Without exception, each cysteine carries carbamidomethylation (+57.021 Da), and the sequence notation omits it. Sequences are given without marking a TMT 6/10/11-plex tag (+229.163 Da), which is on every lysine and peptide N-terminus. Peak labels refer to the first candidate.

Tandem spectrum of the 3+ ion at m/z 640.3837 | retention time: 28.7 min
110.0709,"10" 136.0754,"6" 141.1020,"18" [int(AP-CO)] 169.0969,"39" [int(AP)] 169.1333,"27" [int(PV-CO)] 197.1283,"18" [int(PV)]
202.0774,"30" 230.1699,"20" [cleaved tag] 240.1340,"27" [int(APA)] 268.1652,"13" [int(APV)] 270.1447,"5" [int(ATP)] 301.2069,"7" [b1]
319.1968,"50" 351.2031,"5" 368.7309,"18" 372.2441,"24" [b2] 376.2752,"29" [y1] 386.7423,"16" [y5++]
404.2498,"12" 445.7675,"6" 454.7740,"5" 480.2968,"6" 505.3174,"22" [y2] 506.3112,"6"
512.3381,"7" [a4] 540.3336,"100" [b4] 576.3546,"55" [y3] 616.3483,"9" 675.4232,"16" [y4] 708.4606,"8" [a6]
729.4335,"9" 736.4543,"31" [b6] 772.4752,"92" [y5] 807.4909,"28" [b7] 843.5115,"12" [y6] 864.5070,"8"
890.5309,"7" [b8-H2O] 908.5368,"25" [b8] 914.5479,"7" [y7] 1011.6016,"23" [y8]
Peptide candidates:
#1 AAPAPVATPAAPVAEK - 0.60
#2 AAPAPVATPAAVPAEK - 0.15
#3 another sequence or form - 0.25
The order of two neighbouring residues is in doubt.
Neutral mass: 1918.129 Da

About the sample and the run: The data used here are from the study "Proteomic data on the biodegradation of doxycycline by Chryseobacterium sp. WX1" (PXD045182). Sample organism: Chryseobacterium sp. P567. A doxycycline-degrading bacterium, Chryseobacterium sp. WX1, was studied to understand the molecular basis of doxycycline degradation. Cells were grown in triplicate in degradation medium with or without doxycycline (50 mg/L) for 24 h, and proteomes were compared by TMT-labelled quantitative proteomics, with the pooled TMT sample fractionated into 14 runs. Recorded for this sample: strain: WX1; material: cells; time: 24 h; medium: doxycycline degradation medium. Cleavage enzyme: trypsin. Instrument: Orbitrap Exploris 480 (fragmentation by HCD).